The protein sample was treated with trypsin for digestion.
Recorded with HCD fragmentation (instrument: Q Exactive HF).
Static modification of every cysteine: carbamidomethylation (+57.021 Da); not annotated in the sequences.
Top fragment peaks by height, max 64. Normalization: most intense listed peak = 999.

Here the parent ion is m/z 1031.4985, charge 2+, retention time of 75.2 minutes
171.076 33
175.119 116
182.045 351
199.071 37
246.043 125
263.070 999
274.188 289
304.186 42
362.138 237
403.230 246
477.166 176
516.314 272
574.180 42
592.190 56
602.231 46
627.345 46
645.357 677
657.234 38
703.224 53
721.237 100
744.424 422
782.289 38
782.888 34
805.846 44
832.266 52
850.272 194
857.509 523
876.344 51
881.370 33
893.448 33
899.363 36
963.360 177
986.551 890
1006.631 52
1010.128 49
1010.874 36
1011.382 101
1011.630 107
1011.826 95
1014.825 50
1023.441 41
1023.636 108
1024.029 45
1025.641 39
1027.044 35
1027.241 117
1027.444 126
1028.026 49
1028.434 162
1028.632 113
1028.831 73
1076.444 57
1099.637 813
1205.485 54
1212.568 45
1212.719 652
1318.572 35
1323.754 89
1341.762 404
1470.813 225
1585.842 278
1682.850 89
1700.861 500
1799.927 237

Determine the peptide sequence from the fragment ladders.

The precursor at m/z 1031.4985 with charge 2+ has a neutral mass of 2060.982 Da.

y ladder as read from the C-terminus, with water plus a proton (19.018) as the base:
y1 175.119: +156.101 = R
y2 274.188: +99.069 = V
y3 403.230: +129.042 = E
y4 516.314: +113.084 = L/I
y5 645.357: +129.043 = E
y6 744.424: +99.067 = V
y7 857.509: +113.085 = L/I
y8 986.551: +129.042 = E
y9 1099.637: +113.086 = L/I
y10 1212.719: +113.082 = L/I
y11 1341.762: +129.043 = E
y12 1470.813: +129.051 = E
y13 1585.842: +115.029 = D
y14 1700.861: +115.019 = D
y15 1799.927: +99.066 = V
Whole peptide (MH+) minus the last y ion: 262.06 = a gap (could be D + M(+15.99), or M + M, in either order)

For the b series, read from the N-terminus and start from a proton (1.007):
b2 263.070: +262.063 = a gap (could be D + M(+15.99), or M + M, in either order)
b3 362.138: +99.068 = V
b4 477.166: +115.028 = D
b5 592.190: +115.024 = D
b6 721.237: +129.047 = E
b7 850.272: +129.035 = E
b8 963.360: +113.088 = L/I
b9 1076.444: +113.084 = L/I
b10 1205.485: +129.041 = E
b11 1318.572: +113.087 = L/I

Combined: [262.063 Da]VDDEELLELVELEVR. These steps give only the mass of each gap. Leu and Ile weigh the same, so both are written L.

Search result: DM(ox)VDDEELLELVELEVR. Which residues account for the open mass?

262.063 Da is DM(ox), whose residues add up to 262.062.
Total: 2060.982 Da calculated, 2060.982 Da from the precursor.

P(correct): 0.99
Annotation: y1 (175.119), b2-CH4SO (199.071), b2 (263.070), y2 (274.188), b3 (362.138), y3 (403.230), b4 (477.166), y4 (516.314), b5-H2O (574.180), b5 (592.190), y5-H2O (627.345), y5 (645.357), b6-CH4SO (657.234), b6-H2O (703.224), b6 (721.237), y6 (744.424), b7-H2O (832.266), b7 (850.272), y7 (857.509), b8-CH4SO (899.363), b8 (963.360), y8 (986.551), b9 (1076.444), y9 (1099.637), b10 (1205.485), y10 (1212.719), b11 (1318.572), y11-H2O (1323.754), y11 (1341.762), y12 (1470.813), y13 (1585.842), y14-H2O (1682.850), y14 (1700.861), y15 (1799.927)